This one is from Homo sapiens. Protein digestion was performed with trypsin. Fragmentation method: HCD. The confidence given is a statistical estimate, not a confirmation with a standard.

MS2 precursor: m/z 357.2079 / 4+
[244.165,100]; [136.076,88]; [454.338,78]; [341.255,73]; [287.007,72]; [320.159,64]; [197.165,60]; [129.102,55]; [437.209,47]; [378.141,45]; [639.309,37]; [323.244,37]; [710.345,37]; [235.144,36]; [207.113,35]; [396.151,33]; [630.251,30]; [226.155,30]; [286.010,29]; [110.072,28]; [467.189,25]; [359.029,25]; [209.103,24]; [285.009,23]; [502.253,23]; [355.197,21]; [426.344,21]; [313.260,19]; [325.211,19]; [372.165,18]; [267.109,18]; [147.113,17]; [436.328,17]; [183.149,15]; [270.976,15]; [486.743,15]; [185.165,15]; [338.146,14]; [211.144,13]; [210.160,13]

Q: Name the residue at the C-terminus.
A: The residue is lysine (K).

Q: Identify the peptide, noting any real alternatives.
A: KVLIVYAHQ[Deamidated]EPK, confident

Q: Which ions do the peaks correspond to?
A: [(110.072, "imm(H)"), (129.102, "y1-H2O"), (136.076, "imm(Y)"), (147.113, "y1"), (209.103, "internal AH"), (210.160, "b2-H2O"), (211.144, "b2-NH3"), (226.155, "y2-H2O"), (244.165, "y2"), (267.109, "internal HQ[Deamidated]"), (313.260, "a3"), (320.159, "y5++"), (323.244, "b3-H2O"), (338.146, "internal AHQ[Deamidated]"), (341.255, "b3"), (355.197, "y3-H2O"), (372.165, "internal YAH"), (378.141, "internal HQ[Deamidated]E-H2O"), (396.151, "internal HQ[Deamidated]E"), (426.344, "a4"), (436.328, "b4-H2O"), (437.209, "y7++"), (454.338, "b4"), (467.189, "internal AHQ[Deamidated]E"), (486.743, "y8++"), (502.253, "y4"), (639.309, "y5"), (710.345, "y6")]